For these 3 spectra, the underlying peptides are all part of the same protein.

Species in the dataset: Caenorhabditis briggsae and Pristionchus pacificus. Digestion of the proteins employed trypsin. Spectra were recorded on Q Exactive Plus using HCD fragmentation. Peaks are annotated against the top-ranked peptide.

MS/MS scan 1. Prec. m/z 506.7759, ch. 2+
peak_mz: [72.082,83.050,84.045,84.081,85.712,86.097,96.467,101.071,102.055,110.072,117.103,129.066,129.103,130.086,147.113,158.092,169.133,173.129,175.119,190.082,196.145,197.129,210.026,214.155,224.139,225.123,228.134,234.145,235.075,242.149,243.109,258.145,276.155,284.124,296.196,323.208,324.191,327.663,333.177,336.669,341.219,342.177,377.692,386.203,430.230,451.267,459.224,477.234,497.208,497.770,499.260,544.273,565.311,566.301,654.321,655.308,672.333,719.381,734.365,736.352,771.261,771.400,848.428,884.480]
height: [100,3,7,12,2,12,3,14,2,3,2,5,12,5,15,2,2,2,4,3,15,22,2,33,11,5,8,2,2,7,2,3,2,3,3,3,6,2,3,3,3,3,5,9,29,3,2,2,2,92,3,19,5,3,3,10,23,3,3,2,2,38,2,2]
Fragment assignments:
147.11: y1 +K
276.16: y2 +E
333.18: y3 +G
430.23: y4 +P
544.27: y5 +N
672.33: y6 +Q
336.67: y6(2+)
771.40: y7 +V
386.20: y7(2+)
884.48: y8 +I
242.15: b2 +QI
341.22: b3 +V
129.10: y1-H2O
130.09: y1-NH3
258.15: y2-H2O
654.32: y6-H2O
655.31: y6-NH3
327.66: y6-H2O(2+)
377.69: y7-NH3(2+)
224.14: b2-H2O
225.12: b2-NH3
323.21: b3-H2O
324.19: b3-NH3
451.27: b4-H2O
565.31: b5-H2O
719.38: b7-H2O
848.43: b8-H2O
101.07: a1
214.16: a2
497.77: p-H2O(2+)
228.13: int. VQ
243.11: int. QN
284.12: int. PGE
342.18: int. VQN
72.08: immonium V
84.05: immonium E-H2O
84.08: immonium K-NH3
86.10: immonium L/I
102.06: immonium E
Hits:
#1 QIVQNPGEK | 0.99

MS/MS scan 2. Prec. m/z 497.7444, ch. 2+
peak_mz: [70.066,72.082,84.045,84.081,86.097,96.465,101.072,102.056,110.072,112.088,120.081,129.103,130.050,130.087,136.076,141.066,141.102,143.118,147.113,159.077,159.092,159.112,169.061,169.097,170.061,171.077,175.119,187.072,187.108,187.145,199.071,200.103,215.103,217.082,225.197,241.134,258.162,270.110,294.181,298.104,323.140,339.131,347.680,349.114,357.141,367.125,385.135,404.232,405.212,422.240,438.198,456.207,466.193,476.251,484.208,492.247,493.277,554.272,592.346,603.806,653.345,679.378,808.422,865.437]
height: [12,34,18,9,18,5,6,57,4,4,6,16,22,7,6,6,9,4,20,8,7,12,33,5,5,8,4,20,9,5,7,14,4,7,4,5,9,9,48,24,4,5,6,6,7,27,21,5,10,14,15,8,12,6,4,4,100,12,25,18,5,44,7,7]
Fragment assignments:
147.11: y1 +K
294.18: y2 +F
422.24: y3 +Q
493.28: y4 +A
592.35: y5 +V
679.38: y6 +S
808.42: y7 +E
865.44: y8 +G
187.07: b2 +EG
129.10: y1-H2O
130.09: y1-NH3
404.23: y3-H2O
405.21: y3-NH3
476.25: y4-NH3
169.06: b2-H2O
298.10: b3-H2O
385.14: b4-H2O
484.21: b5-H2O
102.06: a1
159.08: a2
159.11: int. SV-CO
169.10: int. SV-H2O
187.11: int. SV
199.07: int. ES-H2O
200.10: int. AQ
217.08: int. ES
72.08: immonium V
84.05: immonium E-H2O
84.08: immonium K-NH3
101.07: immonium Q
120.08: immonium F
Hits:
#1 EGESVAQFK | 0.99

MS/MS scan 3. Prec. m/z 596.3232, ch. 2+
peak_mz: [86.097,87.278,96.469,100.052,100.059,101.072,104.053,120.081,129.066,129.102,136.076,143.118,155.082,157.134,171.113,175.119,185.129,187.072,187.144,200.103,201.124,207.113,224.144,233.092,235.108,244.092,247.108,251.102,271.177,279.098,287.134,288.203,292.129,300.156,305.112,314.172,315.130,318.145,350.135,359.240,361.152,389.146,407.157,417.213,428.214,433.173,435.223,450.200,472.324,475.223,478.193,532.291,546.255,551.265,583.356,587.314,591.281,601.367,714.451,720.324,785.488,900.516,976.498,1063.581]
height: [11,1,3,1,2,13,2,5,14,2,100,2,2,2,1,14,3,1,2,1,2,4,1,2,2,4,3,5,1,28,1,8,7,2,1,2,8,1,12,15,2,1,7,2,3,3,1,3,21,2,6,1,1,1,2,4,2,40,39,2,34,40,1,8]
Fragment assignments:
175.12: y1 +R
288.20: y2 +I
359.24: y3 +A
472.32: y4 +I
601.37: y5 +E
714.45: y6 +L
785.49: y7 +A
900.52: y8 +D
1063.58: y9 +Y
532.29: y9(2+)
129.07: b2 +GA
292.13: b3 +Y
407.16: b4 +D
478.19: b5 +A
591.28: b6 +L
720.32: b7 +E
271.18: y2-NH3
583.36: y5-H2O
389.15: b4-H2O
101.07: a2
450.20: a5
587.31: p-H2O(2+)
157.13: int. AL-CO
185.13: int. AL
187.07: int. DA
207.11: int. AY-CO
235.11: int. AY
251.10: int. YD-CO
279.10: int. YD
300.16: int. DAL
314.17: int. ALE
350.14: int. AYD
86.10: immonium L/I
136.08: immonium Y
Hits:
#1 GAYDALEIAIR | 0.99

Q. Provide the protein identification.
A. Cyp-31A3 (WBGene00101285, A0A2A6BYF7, Pristionchus pacificus).

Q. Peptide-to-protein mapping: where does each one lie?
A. GAYDALEIAIR (154-164), QIVQNPGEK (209-217), EGESVAQFK (321-329).

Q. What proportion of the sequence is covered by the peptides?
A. They cover 29 of 1222 residues (2%).